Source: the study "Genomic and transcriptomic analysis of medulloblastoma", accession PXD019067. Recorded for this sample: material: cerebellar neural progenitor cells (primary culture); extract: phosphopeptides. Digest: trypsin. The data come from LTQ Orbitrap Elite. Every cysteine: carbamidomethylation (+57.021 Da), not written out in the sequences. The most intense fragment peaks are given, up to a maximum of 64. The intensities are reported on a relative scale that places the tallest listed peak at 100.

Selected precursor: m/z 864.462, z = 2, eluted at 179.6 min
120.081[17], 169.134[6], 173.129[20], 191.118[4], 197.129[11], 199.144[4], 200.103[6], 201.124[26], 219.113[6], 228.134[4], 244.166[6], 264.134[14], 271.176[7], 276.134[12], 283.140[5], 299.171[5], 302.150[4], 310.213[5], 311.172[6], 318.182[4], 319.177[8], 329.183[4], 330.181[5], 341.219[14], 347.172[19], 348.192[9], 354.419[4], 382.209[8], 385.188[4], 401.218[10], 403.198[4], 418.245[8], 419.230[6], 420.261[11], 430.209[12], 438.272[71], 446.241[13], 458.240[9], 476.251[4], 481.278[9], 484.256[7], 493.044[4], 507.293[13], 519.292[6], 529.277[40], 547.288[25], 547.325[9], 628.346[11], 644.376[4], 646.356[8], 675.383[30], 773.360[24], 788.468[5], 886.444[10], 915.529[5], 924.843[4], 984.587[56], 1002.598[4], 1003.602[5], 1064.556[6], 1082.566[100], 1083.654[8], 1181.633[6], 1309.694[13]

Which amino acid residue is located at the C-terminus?
Lysine (K).

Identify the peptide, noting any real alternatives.
1. TVFAGAVPVLPAS[Phospho]PPPK: 99%

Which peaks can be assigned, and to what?
immonium F = 120.081, internal VP-CO = 169.134, a2 = 173.129, internal FA-CO = 191.118, internal VP = 197.129, internal AGA = 200.103, b2 = 201.124, internal FA = 219.113, internal GAV = 228.134, y2 = 244.166, internal FAG = 276.134, internal AGAV = 299.171, internal PVL = 310.213, internal VFA = 318.182, b3-H2O = 330.181, y3 = 341.219, internal FAGA = 347.172, b3 = 348.192, b4-H2O = 401.218, b4 = 419.230, y4-H2O = 420.261, y4 = 438.272, b5-H2O = 458.240, b5 = 476.251, y9-H2O²⁺ = 484.256, y5-H3PO4 = 507.293, a6 = 519.292, b6-H2O = 529.277, b6 = 547.288, b7-H2O = 628.346, b7 = 646.356, y7-H3PO4 = 675.383, y7 = 773.360, y8-H3PO4 = 788.468, y8 = 886.444, y10-H3PO4 = 984.587, y10-H2O = 1064.556, y10 = 1082.566, y11-H3PO4 = 1083.654, y11 = 1181.633, y13 = 1309.694

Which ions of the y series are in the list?
y2, y3, y4, y7, y8, y10, y11 and y13.

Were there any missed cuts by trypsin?
It has none.

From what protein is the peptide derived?
Epidermal growth factor receptor substrate 15-like 1 (Eps15l1, Q60902), residues 217 to 233.

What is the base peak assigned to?
That peak, m/z 1082.566, is y10: the last 10 residues (PVLPASPPPK), charge 1+.